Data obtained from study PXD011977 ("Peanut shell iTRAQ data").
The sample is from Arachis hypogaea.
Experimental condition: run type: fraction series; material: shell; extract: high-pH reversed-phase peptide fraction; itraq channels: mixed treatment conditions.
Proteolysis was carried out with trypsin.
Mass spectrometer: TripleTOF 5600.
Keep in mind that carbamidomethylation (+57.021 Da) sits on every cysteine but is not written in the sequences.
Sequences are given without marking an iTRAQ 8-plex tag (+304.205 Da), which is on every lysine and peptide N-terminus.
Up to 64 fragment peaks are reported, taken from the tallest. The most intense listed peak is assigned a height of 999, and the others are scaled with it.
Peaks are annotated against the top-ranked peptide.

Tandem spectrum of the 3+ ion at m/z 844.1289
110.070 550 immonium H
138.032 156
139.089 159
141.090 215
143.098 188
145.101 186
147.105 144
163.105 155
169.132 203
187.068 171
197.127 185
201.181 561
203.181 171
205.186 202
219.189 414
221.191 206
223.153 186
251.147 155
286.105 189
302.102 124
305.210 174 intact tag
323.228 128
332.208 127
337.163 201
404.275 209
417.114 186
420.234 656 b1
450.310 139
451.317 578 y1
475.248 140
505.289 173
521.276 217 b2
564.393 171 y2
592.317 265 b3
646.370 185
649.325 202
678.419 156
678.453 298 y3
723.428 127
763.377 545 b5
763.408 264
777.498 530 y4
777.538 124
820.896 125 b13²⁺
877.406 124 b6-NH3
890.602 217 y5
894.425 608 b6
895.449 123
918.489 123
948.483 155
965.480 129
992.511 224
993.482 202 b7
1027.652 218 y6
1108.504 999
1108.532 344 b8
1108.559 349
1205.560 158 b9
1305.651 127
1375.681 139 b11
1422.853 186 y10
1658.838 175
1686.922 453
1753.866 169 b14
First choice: DTAGNMVDPVAQHIVNLK 0.99
PTMs: only the fixed ones
Formula: C96[13C]14H184N30[15N]2O33S
Matched intensity: 41%
Backbone bonds with an ion: 15 of 17
From protein: UDP-arabinopyranose mutase (Ahy_A04g018072, A0A445DCU5)
Taxon: Arachis hypogaea
Measured neutral mass: 2529.365 Da
Residues whose order the peaks leave open: G4-N5, V10-A11